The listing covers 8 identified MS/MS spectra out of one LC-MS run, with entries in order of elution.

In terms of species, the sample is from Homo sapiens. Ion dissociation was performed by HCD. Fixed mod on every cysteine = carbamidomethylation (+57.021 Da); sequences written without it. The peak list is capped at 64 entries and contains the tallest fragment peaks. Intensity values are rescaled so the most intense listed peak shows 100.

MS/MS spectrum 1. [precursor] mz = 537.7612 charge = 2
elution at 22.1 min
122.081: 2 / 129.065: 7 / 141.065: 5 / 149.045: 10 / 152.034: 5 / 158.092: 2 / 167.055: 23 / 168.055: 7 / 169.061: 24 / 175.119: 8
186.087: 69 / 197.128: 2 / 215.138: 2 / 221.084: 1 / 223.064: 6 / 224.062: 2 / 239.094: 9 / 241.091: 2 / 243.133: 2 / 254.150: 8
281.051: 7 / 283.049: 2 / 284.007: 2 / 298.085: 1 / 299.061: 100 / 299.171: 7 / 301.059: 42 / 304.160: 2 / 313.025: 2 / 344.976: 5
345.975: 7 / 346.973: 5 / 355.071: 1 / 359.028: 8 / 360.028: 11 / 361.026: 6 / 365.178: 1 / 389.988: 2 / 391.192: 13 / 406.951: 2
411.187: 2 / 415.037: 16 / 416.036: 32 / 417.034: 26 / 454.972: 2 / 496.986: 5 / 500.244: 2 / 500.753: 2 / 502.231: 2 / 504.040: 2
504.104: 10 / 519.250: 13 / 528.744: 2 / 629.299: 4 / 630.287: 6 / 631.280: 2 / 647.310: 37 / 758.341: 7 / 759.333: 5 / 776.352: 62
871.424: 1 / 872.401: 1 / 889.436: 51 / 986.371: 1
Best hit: GQIEQQSER (confident)
Formula: C42H71N15O18
Calculated mass: 1073.5102 Da
Matched peaks:
122.081: 2 (none) / 129.065: 7 (none) / 141.065: 5 (none) / 149.045: 10 (none) / 152.034: 5 (none) / 158.092: 2 (a2) / 167.055: 23 (none) / 168.055: 7 (none) / 169.061: 24 (b2-NH3) / 175.119: 8 (y1)
186.087: 69 (b2) / 197.128: 2 (none) / 215.138: 2 (internal IE-CO) / 221.084: 1 (none) / 223.064: 6 (none) / 224.062: 2 (none) / 239.094: 9 (none) / 241.091: 2 (none) / 243.133: 2 (internal IE) / 254.150: 8 (none)
281.051: 7 (none) / 283.049: 2 (none) / 284.007: 2 (none) / 298.085: 1 (none) / 299.061: 100 (none) / 299.171: 7 (b3) / 301.059: 42 (none) / 304.160: 2 (y2) / 313.025: 2 (none) / 344.976: 5 (none)
345.975: 7 (none) / 346.973: 5 (none) / 355.071: 1 (none) / 359.028: 8 (none) / 360.028: 11 (none) / 361.026: 6 (none) / 365.178: 1 (none) / 389.988: 2 (none) / 391.192: 13 (y3) / 406.951: 2 (none)
411.187: 2 (b4-NH3) / 415.037: 16 (none) / 416.036: 32 (none) / 417.034: 26 (none) / 454.972: 2 (none) / 496.986: 5 (none) / 500.244: 2 (y8-H2O(2+)) / 500.753: 2 (none) / 502.231: 2 (none) / 504.040: 2 (none)
504.104: 10 (none) / 519.250: 13 (y4) / 528.744: 2 (none) / 629.299: 4 (y5-H2O) / 630.287: 6 (y5-NH3) / 631.280: 2 (none) / 647.310: 37 (y5) / 758.341: 7 (y6-H2O) / 759.333: 5 (y6-NH3) / 776.352: 62 (y6)
871.424: 1 (y7-H2O) / 872.401: 1 (y7-NH3) / 889.436: 51 (y7) / 986.371: 1 (none)

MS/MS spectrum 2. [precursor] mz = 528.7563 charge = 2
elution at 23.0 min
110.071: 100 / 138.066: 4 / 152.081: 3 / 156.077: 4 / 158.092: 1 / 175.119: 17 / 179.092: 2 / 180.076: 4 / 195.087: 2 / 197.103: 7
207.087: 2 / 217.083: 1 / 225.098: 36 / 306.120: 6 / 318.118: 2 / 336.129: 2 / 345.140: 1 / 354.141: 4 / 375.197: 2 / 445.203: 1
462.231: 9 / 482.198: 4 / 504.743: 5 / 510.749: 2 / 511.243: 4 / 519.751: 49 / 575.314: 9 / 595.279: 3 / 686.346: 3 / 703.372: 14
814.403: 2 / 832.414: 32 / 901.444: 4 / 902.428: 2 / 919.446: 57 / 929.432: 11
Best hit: HSEQLSAER (confident)
Formula: C42H69N15O17
Calculated mass: 1055.4996 Da
Matched peaks:
110.071: 100 (immonium H) / 138.066: 4 (none) / 152.081: 3 (none) / 156.077: 4 (none) / 158.092: 1 (y1-NH3) / 175.119: 17 (y1) / 179.092: 2 (none) / 180.076: 4 (none) / 195.087: 2 (none) / 197.103: 7 (a2)
207.087: 2 (b2-H2O) / 217.083: 1 (internal SE) / 225.098: 36 (b2) / 306.120: 6 (none) / 318.118: 2 (none) / 336.129: 2 (b3-H2O) / 345.140: 1 (internal SEQ) / 354.141: 4 (b3) / 375.197: 2 (y3) / 445.203: 1 (y4-NH3)
462.231: 9 (y4) / 482.198: 4 (b4) / 504.743: 5 (none) / 510.749: 2 (none) / 511.243: 4 (none) / 519.751: 49 (prec-H2O(2+)) / 575.314: 9 (y5) / 595.279: 3 (b5) / 686.346: 3 (y6-NH3) / 703.372: 14 (y6)
814.403: 2 (y7-H2O) / 832.414: 32 (y7) / 901.444: 4 (none) / 902.428: 2 (y8-NH3) / 919.446: 57 (y8) / 929.432: 11 (none)

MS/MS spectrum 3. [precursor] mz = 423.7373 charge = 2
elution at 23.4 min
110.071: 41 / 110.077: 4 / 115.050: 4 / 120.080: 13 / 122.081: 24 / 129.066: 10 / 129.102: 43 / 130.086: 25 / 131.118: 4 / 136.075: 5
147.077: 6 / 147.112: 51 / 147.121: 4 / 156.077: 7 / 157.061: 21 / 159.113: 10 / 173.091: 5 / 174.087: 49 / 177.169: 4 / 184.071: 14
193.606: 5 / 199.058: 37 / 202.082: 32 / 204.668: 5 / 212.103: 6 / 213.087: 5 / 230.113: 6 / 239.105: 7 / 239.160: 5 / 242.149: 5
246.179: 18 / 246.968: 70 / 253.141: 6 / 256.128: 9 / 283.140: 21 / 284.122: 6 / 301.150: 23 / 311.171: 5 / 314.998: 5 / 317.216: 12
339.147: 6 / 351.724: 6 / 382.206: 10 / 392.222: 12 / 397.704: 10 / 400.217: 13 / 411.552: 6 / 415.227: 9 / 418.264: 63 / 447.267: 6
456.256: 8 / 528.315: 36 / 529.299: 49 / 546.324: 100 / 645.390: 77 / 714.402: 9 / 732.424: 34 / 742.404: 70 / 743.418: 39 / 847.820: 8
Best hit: NSVQTAVK (confident)
Formula: C35H63N11O13
Calculated mass: 845.4607 Da
Matched peaks:
110.071: 41 (none) / 110.077: 4 (none) / 115.050: 4 (none) / 120.080: 13 (none) / 122.081: 24 (none) / 129.066: 10 (none) / 129.102: 43 (y1-H2O) / 130.086: 25 (y1-NH3) / 131.118: 4 (none) / 136.075: 5 (none)
147.077: 6 (none) / 147.112: 51 (y1) / 147.121: 4 (none) / 156.077: 7 (none) / 157.061: 21 (none) / 159.113: 10 (none) / 173.091: 5 (internal TA) / 174.087: 49 (a2) / 177.169: 4 (none) / 184.071: 14 (b2-H2O)
193.606: 5 (none) / 199.058: 37 (none) / 202.082: 32 (b2) / 204.668: 5 (none) / 212.103: 6 (internal QT-H2O) / 213.087: 5 (none) / 230.113: 6 (internal QT) / 239.105: 7 (none) / 239.160: 5 (none) / 242.149: 5 (none)
246.179: 18 (y2) / 246.968: 70 (none) / 253.141: 6 (none) / 256.128: 9 (none) / 283.140: 21 (b3-H2O) / 284.122: 6 (b3-NH3) / 301.150: 23 (b3) / 311.171: 5 (none) / 314.998: 5 (none) / 317.216: 12 (y3)
339.147: 6 (none) / 351.724: 6 (none) / 382.206: 10 (none) / 392.222: 12 (none) / 397.704: 10 (none) / 400.217: 13 (internal VQTA) / 411.552: 6 (none) / 415.227: 9 (prec-NH3(2+)) / 418.264: 63 (y4) / 447.267: 6 (none)
456.256: 8 (none) / 528.315: 36 (y5-H2O) / 529.299: 49 (y5-NH3) / 546.324: 100 (y5) / 645.390: 77 (y6) / 714.402: 9 (none) / 732.424: 34 (y7) / 742.404: 70 (none) / 743.418: 39 (none) / 847.820: 8 (none)

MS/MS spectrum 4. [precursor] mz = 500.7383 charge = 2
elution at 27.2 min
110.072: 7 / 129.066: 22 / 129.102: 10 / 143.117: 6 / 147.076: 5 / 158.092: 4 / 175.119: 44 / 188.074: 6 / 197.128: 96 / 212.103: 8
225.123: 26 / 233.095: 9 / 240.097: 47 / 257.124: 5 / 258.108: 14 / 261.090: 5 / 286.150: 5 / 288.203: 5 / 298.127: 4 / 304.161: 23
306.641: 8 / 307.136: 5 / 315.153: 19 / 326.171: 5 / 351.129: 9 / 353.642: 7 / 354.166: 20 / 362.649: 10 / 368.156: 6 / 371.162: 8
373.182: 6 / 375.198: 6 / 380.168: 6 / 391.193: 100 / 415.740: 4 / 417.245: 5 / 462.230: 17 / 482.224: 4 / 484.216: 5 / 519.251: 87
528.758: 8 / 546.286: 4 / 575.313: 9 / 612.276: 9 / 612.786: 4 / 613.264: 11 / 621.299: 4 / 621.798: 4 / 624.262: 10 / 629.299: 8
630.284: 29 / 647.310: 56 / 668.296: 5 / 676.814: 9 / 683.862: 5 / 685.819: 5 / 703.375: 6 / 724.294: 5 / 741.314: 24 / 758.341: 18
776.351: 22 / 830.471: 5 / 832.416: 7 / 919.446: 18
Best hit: [-17.0265]-QIEQQSER (confident)
Formula: C40H65N13O17
Calculated mass: 999.4621 Da
Matched peaks:
110.072: 7 (none) / 129.066: 22 (none) / 129.102: 10 (none) / 143.117: 6 (none) / 147.076: 5 (none) / 158.092: 4 (y1-NH3) / 175.119: 44 (y1) / 188.074: 6 (none) / 197.128: 96 (a2) / 212.103: 8 (none)
225.123: 26 (b2) / 233.095: 9 (none) / 240.097: 47 (internal EQ-H2O) / 257.124: 5 (internal QQ) / 258.108: 14 (internal EQ) / 261.090: 5 (none) / 286.150: 5 (y2-H2O) / 288.203: 5 (none) / 298.127: 4 (none) / 304.161: 23 (y2)
306.641: 8 (none) / 307.136: 5 (none) / 315.153: 19 (y5-H2O(2+)) / 326.171: 5 (a3) / 351.129: 9 (none) / 353.642: 7 (none) / 354.166: 20 (b3) / 362.649: 10 (none) / 368.156: 6 (none) / 371.162: 8 (none)
373.182: 6 (y3-H2O) / 375.198: 6 (none) / 380.168: 6 (y6-NH3(2+)) / 391.193: 100 (y3) / 415.740: 4 (none) / 417.245: 5 (none) / 462.230: 17 (none) / 482.224: 4 (b4) / 484.216: 5 (none) / 519.251: 87 (y4)
528.758: 8 (none) / 546.286: 4 (none) / 575.313: 9 (none) / 612.276: 9 (none) / 612.786: 4 (none) / 613.264: 11 (none) / 621.299: 4 (none) / 621.798: 4 (none) / 624.262: 10 (none) / 629.299: 8 (y5-H2O)
630.284: 29 (y5-NH3) / 647.310: 56 (y5) / 668.296: 5 (none) / 676.814: 9 (none) / 683.862: 5 (none) / 685.819: 5 (none) / 703.375: 6 (none) / 724.294: 5 (none) / 741.314: 24 (none) / 758.341: 18 (y6-H2O)
776.351: 22 (y6) / 830.471: 5 (none) / 832.416: 7 (none) / 919.446: 18 (none)
Likely also present: MEANHSEQLSAER, 3+, precursor 501.23. Ions: 261.090: b2 | 375.198: y3 | 462.230: y4 | 575.313: y5 | 703.375: y6 | 832.416: y7 | 919.446: y8

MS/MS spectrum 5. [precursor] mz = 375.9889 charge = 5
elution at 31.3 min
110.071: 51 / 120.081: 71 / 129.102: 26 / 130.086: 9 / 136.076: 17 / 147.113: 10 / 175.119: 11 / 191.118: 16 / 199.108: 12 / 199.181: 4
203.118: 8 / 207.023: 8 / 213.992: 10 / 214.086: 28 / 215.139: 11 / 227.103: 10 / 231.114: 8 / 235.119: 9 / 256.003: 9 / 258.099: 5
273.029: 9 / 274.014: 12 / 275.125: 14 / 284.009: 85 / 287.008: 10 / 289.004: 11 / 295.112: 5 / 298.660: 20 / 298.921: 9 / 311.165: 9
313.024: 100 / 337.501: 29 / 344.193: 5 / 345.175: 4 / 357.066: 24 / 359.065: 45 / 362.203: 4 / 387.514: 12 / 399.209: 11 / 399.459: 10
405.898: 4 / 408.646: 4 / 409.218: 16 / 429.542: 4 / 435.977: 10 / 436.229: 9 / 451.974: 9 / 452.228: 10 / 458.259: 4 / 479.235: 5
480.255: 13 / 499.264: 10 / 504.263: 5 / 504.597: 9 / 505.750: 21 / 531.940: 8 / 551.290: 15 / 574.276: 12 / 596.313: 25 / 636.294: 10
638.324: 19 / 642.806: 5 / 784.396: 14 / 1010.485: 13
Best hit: AFM[+15.9949]IIHHPESTPHQSK (confident)
Formula: C83H126N24O24S
Calculated mass: 1874.9098 Da
Matched peaks:
110.071: 51 (immonium H) / 120.081: 71 (immonium F) / 129.102: 26 (y1-H2O) / 130.086: 9 (y1-NH3) / 136.076: 17 (none) / 147.113: 10 (y1) / 175.119: 11 (none) / 191.118: 16 (a2) / 199.108: 12 (none) / 199.181: 4 (none)
203.118: 8 (none) / 207.023: 8 (none) / 213.992: 10 (none) / 214.086: 28 (none) / 215.139: 11 (none) / 227.103: 10 (none) / 231.114: 8 (none) / 235.119: 9 (none) / 256.003: 9 (none) / 258.099: 5 (none)
273.029: 9 (none) / 274.014: 12 (none) / 275.125: 14 (none) / 284.009: 85 (none) / 287.008: 10 (none) / 289.004: 11 (none) / 295.112: 5 (none) / 298.660: 20 (y5(2+)) / 298.921: 9 (none) / 311.165: 9 (none)
313.024: 100 (none) / 337.501: 29 (y9(3+)) / 344.193: 5 (y3-H2O) / 345.175: 4 (y3-NH3) / 357.066: 24 (none) / 359.065: 45 (none) / 362.203: 4 (y3) / 387.514: 12 (none) / 399.209: 11 (none) / 399.459: 10 (none)
405.898: 4 (none) / 408.646: 4 (none) / 409.218: 16 (none) / 429.542: 4 (none) / 435.977: 10 (none) / 436.229: 9 (none) / 451.974: 9 (none) / 452.228: 10 (none) / 458.259: 4 (none) / 479.235: 5 (b4)
480.255: 13 (none) / 499.264: 10 (y4) / 504.263: 5 (y13(3+)) / 504.597: 9 (y13(3+) iso1) / 505.750: 21 (y9(2+)) / 531.940: 8 (none) / 551.290: 15 (none) / 574.276: 12 (y10(2+)) / 596.313: 25 (y5) / 636.294: 10 (none)
638.324: 19 (none) / 642.806: 5 (y11(2+)) / 784.396: 14 (y7) / 1010.485: 13 (y9)

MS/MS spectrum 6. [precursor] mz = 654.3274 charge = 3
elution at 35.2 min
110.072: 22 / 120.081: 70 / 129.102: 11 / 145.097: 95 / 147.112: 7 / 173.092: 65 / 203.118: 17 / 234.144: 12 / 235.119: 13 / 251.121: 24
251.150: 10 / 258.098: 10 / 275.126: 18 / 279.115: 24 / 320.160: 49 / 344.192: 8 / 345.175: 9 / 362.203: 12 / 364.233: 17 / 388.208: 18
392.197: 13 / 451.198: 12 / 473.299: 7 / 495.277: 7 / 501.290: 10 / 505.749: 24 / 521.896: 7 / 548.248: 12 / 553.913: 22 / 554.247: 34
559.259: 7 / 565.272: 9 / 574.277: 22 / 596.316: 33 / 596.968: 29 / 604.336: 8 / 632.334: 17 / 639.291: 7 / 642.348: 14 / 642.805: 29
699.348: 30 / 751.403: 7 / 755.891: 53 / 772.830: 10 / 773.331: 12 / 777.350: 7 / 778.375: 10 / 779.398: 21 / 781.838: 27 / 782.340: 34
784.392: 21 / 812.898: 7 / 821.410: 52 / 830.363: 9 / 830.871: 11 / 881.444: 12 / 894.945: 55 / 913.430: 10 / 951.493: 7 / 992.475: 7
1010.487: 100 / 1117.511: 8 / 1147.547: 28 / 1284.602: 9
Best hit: TAFMIIHHPESTPHQSK (confident)
Formula: C87H133N25O25S
Calculated mass: 1959.9625 Da
Matched peaks:
110.072: 22 (immonium H) / 120.081: 70 (immonium F) / 129.102: 11 (y1-H2O) / 145.097: 95 (a2) / 147.112: 7 (y1) / 173.092: 65 (b2) / 203.118: 17 (none) / 234.144: 12 (y2) / 235.119: 13 (internal HP) / 251.121: 24 (internal FM-CO)
251.150: 10 (internal IH) / 258.098: 10 (none) / 275.126: 18 (internal HH) / 279.115: 24 (internal FM) / 320.160: 49 (b3) / 344.192: 8 (y3-H2O) / 345.175: 9 (y3-NH3) / 362.203: 12 (y3) / 364.233: 17 (internal IIH) / 388.208: 18 (internal IHH)
392.197: 13 (internal FMI) / 451.198: 12 (b4) / 473.299: 7 (none) / 495.277: 7 (internal MIIH) / 501.290: 10 (internal IIHH) / 505.749: 24 (y9(2+)) / 521.896: 7 (none) / 548.248: 12 (none) / 553.913: 22 (none) / 554.247: 34 (none)
559.259: 7 (none) / 565.272: 9 (y10-H2O(2+)) / 574.277: 22 (y10(2+)) / 596.316: 33 (y5) / 596.968: 29 (y15(3+)) / 604.336: 8 (none) / 632.334: 17 (none) / 639.291: 7 (none) / 642.348: 14 (none) / 642.805: 29 (y11(2+))
699.348: 30 (y12(2+)) / 751.403: 7 (none) / 755.891: 53 (y13(2+)) / 772.830: 10 (none) / 773.331: 12 (none) / 777.350: 7 (none) / 778.375: 10 (none) / 779.398: 21 (none) / 781.838: 27 (none) / 782.340: 34 (none)
784.392: 21 (y7) / 812.898: 7 (y14-NH3(2+)) / 821.410: 52 (y14(2+)) / 830.363: 9 (none) / 830.871: 11 (none) / 881.444: 12 (none) / 894.945: 55 (y15(2+)) / 913.430: 10 (y8) / 951.493: 7 (b8) / 992.475: 7 (y9-H2O)
1010.487: 100 (y9) / 1117.511: 8 (none) / 1147.547: 28 (y10) / 1284.602: 9 (y11)

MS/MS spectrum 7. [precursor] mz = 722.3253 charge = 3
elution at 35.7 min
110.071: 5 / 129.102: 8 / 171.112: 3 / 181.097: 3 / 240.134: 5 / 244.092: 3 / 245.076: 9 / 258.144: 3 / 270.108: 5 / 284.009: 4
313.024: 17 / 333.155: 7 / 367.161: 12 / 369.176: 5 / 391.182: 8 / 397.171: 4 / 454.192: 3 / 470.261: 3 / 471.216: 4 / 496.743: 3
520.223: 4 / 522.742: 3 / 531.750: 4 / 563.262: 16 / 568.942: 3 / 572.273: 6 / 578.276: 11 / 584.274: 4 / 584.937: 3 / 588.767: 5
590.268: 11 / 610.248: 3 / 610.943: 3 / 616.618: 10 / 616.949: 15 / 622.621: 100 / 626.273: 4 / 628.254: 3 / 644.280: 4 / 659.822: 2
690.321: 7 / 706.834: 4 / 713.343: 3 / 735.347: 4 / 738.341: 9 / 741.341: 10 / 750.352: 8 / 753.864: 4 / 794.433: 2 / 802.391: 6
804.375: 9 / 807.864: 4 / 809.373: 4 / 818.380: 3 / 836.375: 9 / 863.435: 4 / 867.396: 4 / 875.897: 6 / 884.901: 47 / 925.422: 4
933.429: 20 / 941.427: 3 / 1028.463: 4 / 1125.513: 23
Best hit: [-17.0265]-QSTPPGDSSSLPSHNGLEKED (confident)
Formula: C89H137N25O38
Calculated mass: 2163.9556 Da
Matched peaks:
110.071: 5 (immonium H) / 129.102: 8 (none) / 171.112: 3 (none) / 181.097: 3 (none) / 240.134: 5 (none) / 244.092: 3 (none) / 245.076: 9 (y2-H2O) / 258.144: 3 (none) / 270.108: 5 (internal PGD) / 284.009: 4 (none)
313.024: 17 (none) / 333.155: 7 (none) / 367.161: 12 (internal PPGD) / 369.176: 5 (a4) / 391.182: 8 (y3) / 397.171: 4 (b4) / 454.192: 3 (internal PPGDS) / 470.261: 3 (none) / 471.216: 4 (y8(2+)) / 496.743: 3 (none)
520.223: 4 (y4) / 522.742: 3 (none) / 531.750: 4 (none) / 563.262: 16 (y10(2+)) / 568.942: 3 (none) / 572.273: 6 (none) / 578.276: 11 (none) / 584.274: 4 (none) / 584.937: 3 (none) / 588.767: 5 (none)
590.268: 11 (none) / 610.248: 3 (none) / 610.943: 3 (none) / 616.618: 10 (none) / 616.949: 15 (none) / 622.621: 100 (y18(3+)) / 626.273: 4 (none) / 628.254: 3 (none) / 644.280: 4 (none) / 659.822: 2 (none)
690.321: 7 (none) / 706.834: 4 (y13(2+)) / 713.343: 3 (none) / 735.347: 4 (none) / 738.341: 9 (none) / 741.341: 10 (y14-H2O(2+)) / 750.352: 8 (y14(2+)) / 753.864: 4 (none) / 794.433: 2 (none) / 802.391: 6 (none)
804.375: 9 (y7) / 807.864: 4 (y15(2+)) / 809.373: 4 (none) / 818.380: 3 (none) / 836.375: 9 (y16(2+)) / 863.435: 4 (none) / 867.396: 4 (none) / 875.897: 6 (y17-H2O(2+)) / 884.901: 47 (y17(2+)) / 925.422: 4 (none)
933.429: 20 (y18(2+)) / 941.427: 3 (y8) / 1028.463: 4 (y9) / 1125.513: 23 (y10)

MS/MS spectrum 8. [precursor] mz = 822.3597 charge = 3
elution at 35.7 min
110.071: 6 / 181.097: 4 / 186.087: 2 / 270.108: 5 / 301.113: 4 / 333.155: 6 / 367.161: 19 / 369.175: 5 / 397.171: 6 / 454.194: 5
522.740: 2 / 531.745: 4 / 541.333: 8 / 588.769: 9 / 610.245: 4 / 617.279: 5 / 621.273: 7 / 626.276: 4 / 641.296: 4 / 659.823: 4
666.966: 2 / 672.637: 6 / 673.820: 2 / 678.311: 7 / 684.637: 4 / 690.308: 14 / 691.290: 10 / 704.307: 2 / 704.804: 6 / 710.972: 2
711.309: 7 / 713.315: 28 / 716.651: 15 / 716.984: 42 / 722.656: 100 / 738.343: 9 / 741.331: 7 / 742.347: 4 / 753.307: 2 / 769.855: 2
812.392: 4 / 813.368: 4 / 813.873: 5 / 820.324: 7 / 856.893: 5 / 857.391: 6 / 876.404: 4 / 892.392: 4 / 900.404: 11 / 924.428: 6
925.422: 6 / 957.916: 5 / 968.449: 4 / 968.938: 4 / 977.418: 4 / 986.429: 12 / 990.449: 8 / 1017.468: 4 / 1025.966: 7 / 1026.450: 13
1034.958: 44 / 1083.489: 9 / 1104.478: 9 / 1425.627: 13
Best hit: [-17.0265]-QSTPPGDSSSLPSHNGLEKEDGQD (confident)
Formula: C100H153N29O44
Calculated mass: 2464.0626 Da
Matched peaks:
110.071: 6 (immonium H) / 181.097: 4 (none) / 186.087: 2 (none) / 270.108: 5 (internal PGD) / 301.113: 4 (y3-H2O) / 333.155: 6 (none) / 367.161: 19 (internal PPGD) / 369.175: 5 (a4) / 397.171: 6 (b4) / 454.194: 5 (internal PPGDS)
522.740: 2 (none) / 531.745: 4 (none) / 541.333: 8 (none) / 588.769: 9 (none) / 610.245: 4 (none) / 617.279: 5 (none) / 621.273: 7 (y11(2+)) / 626.276: 4 (none) / 641.296: 4 (none) / 659.823: 4 (none)
666.966: 2 (none) / 672.637: 6 (none) / 673.820: 2 (none) / 678.311: 7 (none) / 684.637: 4 (none) / 690.308: 14 (none) / 691.290: 10 (y6) / 704.307: 2 (y13-H2O(2+)) / 704.804: 6 (y13-NH3(2+)) / 710.972: 2 (none)
711.309: 7 (none) / 713.315: 28 (y13(2+)) / 716.651: 15 (none) / 716.984: 42 (none) / 722.656: 100 (y21(3+)) / 738.343: 9 (none) / 741.331: 7 (none) / 742.347: 4 (none) / 753.307: 2 (b8) / 769.855: 2 (y14(2+))
812.392: 4 (none) / 813.368: 4 (y15(2+)) / 813.873: 5 (y15(2+) iso1) / 820.324: 7 (y7) / 856.893: 5 (y16(2+)) / 857.391: 6 (y16(2+) iso1) / 876.404: 4 (none) / 892.392: 4 (none) / 900.404: 11 (y17(2+)) / 924.428: 6 (none)
925.422: 6 (none) / 957.916: 5 (y18(2+)) / 968.449: 4 (none) / 968.938: 4 (none) / 977.418: 4 (y19-H2O(2+)) / 986.429: 12 (y19(2+)) / 990.449: 8 (y9) / 1017.468: 4 (none) / 1025.966: 7 (none) / 1026.450: 13 (y20-NH3(2+))
1034.958: 44 (y20(2+)) / 1083.489: 9 (y21(2+)) / 1104.478: 9 (y10) / 1425.627: 13 (y13)